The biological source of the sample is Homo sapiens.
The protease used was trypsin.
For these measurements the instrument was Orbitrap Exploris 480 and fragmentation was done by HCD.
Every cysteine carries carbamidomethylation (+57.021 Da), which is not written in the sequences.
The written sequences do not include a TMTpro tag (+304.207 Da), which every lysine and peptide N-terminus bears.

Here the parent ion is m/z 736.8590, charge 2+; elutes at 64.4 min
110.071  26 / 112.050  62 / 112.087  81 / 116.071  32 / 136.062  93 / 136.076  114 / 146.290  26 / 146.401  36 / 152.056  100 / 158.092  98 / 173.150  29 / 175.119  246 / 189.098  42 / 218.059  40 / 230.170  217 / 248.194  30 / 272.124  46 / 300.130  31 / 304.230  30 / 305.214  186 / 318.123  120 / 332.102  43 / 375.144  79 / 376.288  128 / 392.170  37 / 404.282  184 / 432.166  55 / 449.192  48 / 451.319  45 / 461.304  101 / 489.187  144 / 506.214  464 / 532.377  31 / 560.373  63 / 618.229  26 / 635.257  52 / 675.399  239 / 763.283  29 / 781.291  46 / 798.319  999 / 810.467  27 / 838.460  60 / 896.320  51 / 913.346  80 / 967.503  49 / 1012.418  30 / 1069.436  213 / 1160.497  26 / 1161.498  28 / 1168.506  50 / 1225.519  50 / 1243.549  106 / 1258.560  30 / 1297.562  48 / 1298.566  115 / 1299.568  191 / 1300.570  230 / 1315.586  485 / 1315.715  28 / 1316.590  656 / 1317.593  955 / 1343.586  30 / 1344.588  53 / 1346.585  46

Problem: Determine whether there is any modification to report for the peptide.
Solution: Negative.

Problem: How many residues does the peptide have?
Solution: The peptide has 11 residues.

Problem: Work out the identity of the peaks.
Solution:
175.12	y1
392.17	y3
449.19	y4
506.21	y5
635.26	y6
798.32	y7
913.35	y8
1012.42	y9
1069.44	y10
404.28	b1
461.30	b2
560.37	b3
675.40	b4
838.46	b5
967.50	b6
158.09	y1-NH3
318.12	y2-NH3
375.14	y3-NH3
432.17	y4-NH3
489.19	y5-NH3
618.23	y6-NH3
781.29	y7-NH3
896.32	y8-NH3
376.29	a1
532.38	a3
810.47	a5
218.06	GC internal
272.12	GVD internal
332.10	GGGC internal
112.09	imm(R-NH3)
136.08	imm(Y)
305.21	cleaved tag

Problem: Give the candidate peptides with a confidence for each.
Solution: VGVDYEGGGCR, probability 0.99